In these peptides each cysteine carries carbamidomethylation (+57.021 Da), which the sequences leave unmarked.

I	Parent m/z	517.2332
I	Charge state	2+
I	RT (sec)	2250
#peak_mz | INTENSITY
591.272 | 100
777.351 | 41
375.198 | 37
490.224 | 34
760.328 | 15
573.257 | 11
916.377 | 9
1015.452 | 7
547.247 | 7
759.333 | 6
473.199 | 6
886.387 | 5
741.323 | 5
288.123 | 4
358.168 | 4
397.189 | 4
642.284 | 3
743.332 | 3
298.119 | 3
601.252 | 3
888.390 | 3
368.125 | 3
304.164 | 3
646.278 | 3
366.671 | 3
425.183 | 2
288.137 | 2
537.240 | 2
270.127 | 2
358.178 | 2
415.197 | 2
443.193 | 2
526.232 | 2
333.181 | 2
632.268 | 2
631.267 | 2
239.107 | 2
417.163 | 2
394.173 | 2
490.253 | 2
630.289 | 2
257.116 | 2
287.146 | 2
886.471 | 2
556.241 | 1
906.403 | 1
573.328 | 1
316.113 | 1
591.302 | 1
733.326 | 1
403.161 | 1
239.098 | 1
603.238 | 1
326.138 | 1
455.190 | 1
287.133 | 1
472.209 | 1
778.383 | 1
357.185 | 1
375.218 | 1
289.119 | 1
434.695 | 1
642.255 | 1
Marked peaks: y2 (304.164), y3 (375.198), y4 (490.224), y5 (591.272), y6 (777.351), b2 (257.116), b3 (443.193), y2-NH3 (287.133), y3-H2O (357.185), y3-NH3 (358.168), y4-H2O (472.209), y4-NH3 (473.199), y5-H2O (573.257), y6-H2O (759.333), y6-NH3 (760.328), b3-H2O (425.183), b4-H2O (526.232), a3 (415.197), DAE internal (316.113), DWT internal (403.161), TDAE internal (417.163)
Assignment: [Acetyl]-VDWTDAER, confident, 99%
Mods: acetylation on the N-terminus
Elemental formula: C44H64N12O17
Calculated monoisotopic mass: 1032.4512 Da
Precursor error: +0.6 ppm
Intensity explained: 72%

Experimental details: The proteins were cleaved with trypsin. Note that the instrument was timsTOF Pro.